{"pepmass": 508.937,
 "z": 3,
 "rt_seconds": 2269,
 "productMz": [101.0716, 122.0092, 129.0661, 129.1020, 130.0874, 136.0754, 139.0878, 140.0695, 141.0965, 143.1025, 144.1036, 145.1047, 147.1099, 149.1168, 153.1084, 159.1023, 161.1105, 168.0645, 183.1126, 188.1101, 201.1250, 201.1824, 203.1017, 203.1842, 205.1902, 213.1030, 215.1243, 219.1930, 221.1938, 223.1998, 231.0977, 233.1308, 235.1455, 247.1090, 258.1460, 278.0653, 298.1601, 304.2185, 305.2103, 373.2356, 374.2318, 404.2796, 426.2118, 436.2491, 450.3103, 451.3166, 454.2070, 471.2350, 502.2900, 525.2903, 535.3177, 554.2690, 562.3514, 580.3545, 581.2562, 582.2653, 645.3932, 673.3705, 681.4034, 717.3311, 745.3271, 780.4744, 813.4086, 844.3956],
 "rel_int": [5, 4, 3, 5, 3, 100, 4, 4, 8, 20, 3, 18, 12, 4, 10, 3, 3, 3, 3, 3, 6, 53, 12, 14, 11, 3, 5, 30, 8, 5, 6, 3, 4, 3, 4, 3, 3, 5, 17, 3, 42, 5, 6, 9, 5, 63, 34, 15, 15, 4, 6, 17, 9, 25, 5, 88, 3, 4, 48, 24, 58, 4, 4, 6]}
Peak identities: y1 (451.3166), y2 (580.3545), y3 (681.4034), y4 (780.4744), b1 (454.2070), b2 (582.2653), b3 (745.3271), b4 (844.3956), y2-H2O (562.3514), a1 (426.2118), a2 (554.2690), a3 (717.3311), int TE-CO (203.1017), int TE (231.0977), immonium Q (101.0716), immonium Y (136.0754), intact tag (305.2103)
First choice: [iTRAQ8plex]-C[Methylthio]QYVTEK[iTRAQ8plex]
Match confidence: 0.99
Close rivals: none
PTMs: an iTRAQ 8-plex tag on the N-terminus, methylthio (MMTS) blocking on C1 and an iTRAQ 8-plex tag on K7; Share of listed intensity explained: 57%; Backbone bonds with an ion: 6 of 6; Residues the ladder does not order: none

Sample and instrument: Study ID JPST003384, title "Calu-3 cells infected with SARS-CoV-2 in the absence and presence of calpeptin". Sample species: Homo sapiens. The sample: strain: Calu-3; material: cells. The digest was prepared with trypsin. Acquisition instrument: TripleTOF 5600.